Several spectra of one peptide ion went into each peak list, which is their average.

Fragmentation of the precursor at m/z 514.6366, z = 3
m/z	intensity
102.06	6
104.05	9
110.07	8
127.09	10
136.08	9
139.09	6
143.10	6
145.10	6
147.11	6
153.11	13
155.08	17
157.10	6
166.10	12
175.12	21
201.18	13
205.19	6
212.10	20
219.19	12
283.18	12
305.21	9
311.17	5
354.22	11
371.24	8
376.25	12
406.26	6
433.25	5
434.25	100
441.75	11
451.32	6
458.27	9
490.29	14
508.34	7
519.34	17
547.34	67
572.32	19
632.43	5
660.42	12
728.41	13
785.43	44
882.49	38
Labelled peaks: y1 = 175.12, y3 = 371.24, y4 = 458.27, y5 = 572.32, y7 = 728.41, y8 = 785.43, y9 = 882.49, y9++ = 441.75, b1 = 434.25, b2 = 547.34, b3 = 660.42, y3-NH3 = 354.22, a1 = 406.26, a2 = 519.34, a3 = 632.43, int(PG-CO) = 127.09, int(PG) = 155.08, int(GV) = 157.10, int(PGG) = 212.10, int(PGGV) = 311.17, Imm-E = 102.06, intact tag = 305.21
Assignment: [+304.2054]-ELIPGGVNSPVR
Reliability: secure, 99%
Other candidates: nothing close
PTMs: an iTRAQ 8-plex tag on the N-terminus
From protein: Glutamate-1-semialdehyde 2,1-aminomutase (hemL, P23893)
Protein positions: 13-24
Residues the ladder does not order: G6-V7, P10-V11

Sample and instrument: Taxon: Escherichia coli. How were the ions fragmented? By HCD.